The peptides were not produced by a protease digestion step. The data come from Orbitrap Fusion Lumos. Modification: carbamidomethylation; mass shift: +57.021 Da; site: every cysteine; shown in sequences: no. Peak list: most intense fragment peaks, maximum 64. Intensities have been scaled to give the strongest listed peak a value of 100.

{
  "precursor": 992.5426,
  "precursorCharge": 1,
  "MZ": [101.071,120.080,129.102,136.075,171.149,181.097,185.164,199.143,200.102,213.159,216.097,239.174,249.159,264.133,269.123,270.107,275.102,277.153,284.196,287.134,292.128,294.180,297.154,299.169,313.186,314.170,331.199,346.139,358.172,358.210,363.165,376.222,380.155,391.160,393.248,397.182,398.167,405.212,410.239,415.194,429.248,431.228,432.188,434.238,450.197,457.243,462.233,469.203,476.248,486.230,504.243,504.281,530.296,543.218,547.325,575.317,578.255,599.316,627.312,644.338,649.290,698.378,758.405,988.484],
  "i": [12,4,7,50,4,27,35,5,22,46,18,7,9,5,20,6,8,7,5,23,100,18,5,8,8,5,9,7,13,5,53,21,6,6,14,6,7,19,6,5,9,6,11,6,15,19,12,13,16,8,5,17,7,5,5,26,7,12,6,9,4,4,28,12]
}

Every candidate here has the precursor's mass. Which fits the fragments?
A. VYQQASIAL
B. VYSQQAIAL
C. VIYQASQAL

VIYQASQAL (C). b and y ions matched in the spectrum: 0 for A, 0 for B and 5 for C.

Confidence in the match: 99%
Peak labels:
101.071  imm(Q)
136.075  imm(Y)
185.164  a2
213.159  b2
269.123  int QAS-H2O
287.134  int QAS
313.186  y3-H2O
331.199  y3
358.172  int ASQA
363.165  int YQA
376.222  b3
405.212  int IYQ
415.194  int QASQ
450.197  int YQAS
476.248  int IYQA
504.281  b4
547.325  a5
575.317  b5
599.316  y6-H2O
644.338  b6-H2O